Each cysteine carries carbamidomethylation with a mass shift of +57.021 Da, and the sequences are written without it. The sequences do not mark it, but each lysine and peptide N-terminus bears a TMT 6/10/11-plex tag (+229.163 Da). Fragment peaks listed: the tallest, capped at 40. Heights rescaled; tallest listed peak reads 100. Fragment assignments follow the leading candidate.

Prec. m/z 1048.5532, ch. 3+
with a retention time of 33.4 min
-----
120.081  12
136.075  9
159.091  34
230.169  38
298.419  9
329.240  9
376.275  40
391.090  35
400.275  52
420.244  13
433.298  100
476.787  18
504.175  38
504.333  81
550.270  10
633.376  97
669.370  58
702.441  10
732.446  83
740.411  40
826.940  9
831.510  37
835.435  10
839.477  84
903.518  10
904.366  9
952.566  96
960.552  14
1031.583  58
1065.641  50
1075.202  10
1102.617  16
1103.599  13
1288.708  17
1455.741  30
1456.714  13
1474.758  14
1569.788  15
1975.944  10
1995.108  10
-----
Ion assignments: 159.091 = immonium W, 230.169 = tag ion, 329.240 = b1, 376.275 = y1, 391.090 = internal CDD, 400.275 = b2, 433.298 = y2, 504.175 = internal LCDD, 504.333 = y3, 633.376 = y4, 669.370 = b5, 732.446 = y5, 740.411 = b6, 831.510 = y6, 839.477 = b7, 952.566 = b8, 960.552 = y7, 1031.583 = y8, 1065.641 = b9, 1102.617 = y9, 1288.708 = y10, 1455.741 = b12, 1474.758 = y12
Ranking: {"VAPGDAVILCDDITGEWAAEVVEAGK": 0.90}
PTMs: only the fixed ones
Calculated monoisotopic mass: 3142.6262 Da
Intensity explained: 85%
Backbone bonds with an ion: 19 of 25
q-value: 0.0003
Protein: Ribosomal RNA small subunit methyltransferase E (D0Y83_08160, A0A3T1CHJ4)
Residues: 43-68
Observed mass: 3142.638 Da

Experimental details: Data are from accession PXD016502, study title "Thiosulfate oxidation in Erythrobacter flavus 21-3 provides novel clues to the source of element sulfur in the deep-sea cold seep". The sample comes from Qipengyuania flava. Recorded for this sample: strain: 21-3; genome: CP032228; material: cells; genotype: wild type; medium: 2216E marine broth in artificial seawater. Digestion was done with trypsin. Instrument = Q Exactive Plus; fragmentation = HCD.